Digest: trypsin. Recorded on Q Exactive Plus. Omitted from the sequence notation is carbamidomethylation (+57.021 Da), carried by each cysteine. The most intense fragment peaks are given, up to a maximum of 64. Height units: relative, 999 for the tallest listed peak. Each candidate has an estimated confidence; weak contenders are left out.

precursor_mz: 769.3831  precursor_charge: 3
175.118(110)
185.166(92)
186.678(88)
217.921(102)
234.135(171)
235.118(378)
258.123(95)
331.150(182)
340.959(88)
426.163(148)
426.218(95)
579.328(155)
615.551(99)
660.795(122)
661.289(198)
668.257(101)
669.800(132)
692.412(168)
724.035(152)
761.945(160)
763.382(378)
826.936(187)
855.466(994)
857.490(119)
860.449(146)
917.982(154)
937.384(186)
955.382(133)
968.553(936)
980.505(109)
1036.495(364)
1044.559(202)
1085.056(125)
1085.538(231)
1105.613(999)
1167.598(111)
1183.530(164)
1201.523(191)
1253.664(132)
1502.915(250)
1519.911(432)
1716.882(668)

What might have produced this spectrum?
  HPNQEYADVFHLYLQYIR	0.99

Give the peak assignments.
| m/z | ion |
|---|---|
| 1105.613 | y8 |
| 855.466 | y6 |
| 968.553 | y7 |
| 763.382 | parent-H2O³⁺ |
| 235.118 | b2 |
| 1036.495 | y16²⁺ |
| 661.289 | b11-NH3²⁺ |
| 1201.523 | b10 |
| 937.384 | b8-H2O |
| 331.150 | b3-H2O |
| 692.412 | y5 |
| 1183.530 | b10-H2O |
| 579.328 | y4 |
| 955.382 | b8 |
| 669.800 | b11²⁺ |
| 1085.056 | y17²⁺ |
| 660.795 | b11-H2O²⁺ |
| 175.118 | y1 |

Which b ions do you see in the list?
b2, b8, b10 and b11.